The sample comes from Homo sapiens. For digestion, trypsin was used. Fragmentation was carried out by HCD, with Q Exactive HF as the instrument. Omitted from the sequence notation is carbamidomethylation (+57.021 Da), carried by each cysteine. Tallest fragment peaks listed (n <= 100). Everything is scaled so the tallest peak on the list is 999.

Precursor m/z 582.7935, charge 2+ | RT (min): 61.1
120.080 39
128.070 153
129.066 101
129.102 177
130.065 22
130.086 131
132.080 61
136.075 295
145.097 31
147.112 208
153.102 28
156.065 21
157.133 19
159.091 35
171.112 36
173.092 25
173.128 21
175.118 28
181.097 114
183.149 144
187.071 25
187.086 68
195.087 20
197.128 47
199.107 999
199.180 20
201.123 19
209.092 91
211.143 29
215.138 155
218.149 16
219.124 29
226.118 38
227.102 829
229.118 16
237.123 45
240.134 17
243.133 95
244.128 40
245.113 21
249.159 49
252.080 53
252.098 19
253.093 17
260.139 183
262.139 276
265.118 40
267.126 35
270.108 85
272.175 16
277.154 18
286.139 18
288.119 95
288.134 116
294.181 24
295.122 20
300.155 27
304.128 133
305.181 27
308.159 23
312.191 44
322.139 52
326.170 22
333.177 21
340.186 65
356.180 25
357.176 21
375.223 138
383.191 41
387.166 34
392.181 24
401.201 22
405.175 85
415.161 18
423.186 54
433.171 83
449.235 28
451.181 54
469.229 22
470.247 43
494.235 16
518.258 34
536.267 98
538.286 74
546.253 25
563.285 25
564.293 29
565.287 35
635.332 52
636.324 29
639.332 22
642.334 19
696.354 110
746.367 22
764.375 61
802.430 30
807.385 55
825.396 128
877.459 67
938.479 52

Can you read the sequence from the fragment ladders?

The neutral mass calculated from the precursor m/z 582.7935 and charge 2+ is 1163.572 Da.

The y series is read from the C-terminus and starts from water plus a proton (19.018):
y1 147.112: +128.094 = K
y2 262.139: +115.027 = D
y3 375.223: +113.084 = L/I
y4 538.286: +163.063 = Y
y5 639.332: +101.046 = T
y6 696.354: +57.022 = G
y7 825.396: +129.042 = E
y8 938.479: +113.083 = L/I
Last y ion to MH+: 226.10 = a gap consistent with E + P

b series, read from the N-terminus, starting from a proton (1.007):
b1 156.065: +155.058 = E with the terminal +26.02
b2 227.102: +71.037 = A
b3 340.186: +113.084 = L/I
b4 469.229: +129.043 = E

(+26)-EAIEGTYIDK matches; calculated mass 1163.571 Da. The steps do not tell L from I, so the letters chosen there are not shown by the ladders.

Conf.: 0.90
Fragment assignments: 128.070 is a1, 129.102 is y1-H2O, 130.086 is y1-NH3, 136.075 is immonium Y, 147.112 is y1, 156.065 is b1, 187.071 is int EG, 199.107 is a2, 201.123 is int ID-CO, 209.092 is b2-H2O, 215.138 is int IE-CO, 227.102 is b2, 229.118 is int ID, 237.123 is int TY-CO, 243.133 is int IE, 244.128 is y2-H2O, 245.113 is y2-NH3, 249.159 is int YI-CO, 262.139 is y2, 265.118 is int TY, 270.108 is int EGT-H2O, 277.154 is int YI, 288.119 is int EGT, 300.155 is int IEG, 304.128 is int GTY-H2O, 312.191 is a3, 322.139 is int GTY, 340.186 is b3, 375.223 is y3, 392.181 is int YID, 401.201 is int IEGT, 451.181 is int EGTY, 469.229 is b4, 538.286 is y4, 639.332 is y5, 696.354 is y6, 807.385 is y7-H2O, 825.396 is y7, 938.479 is y8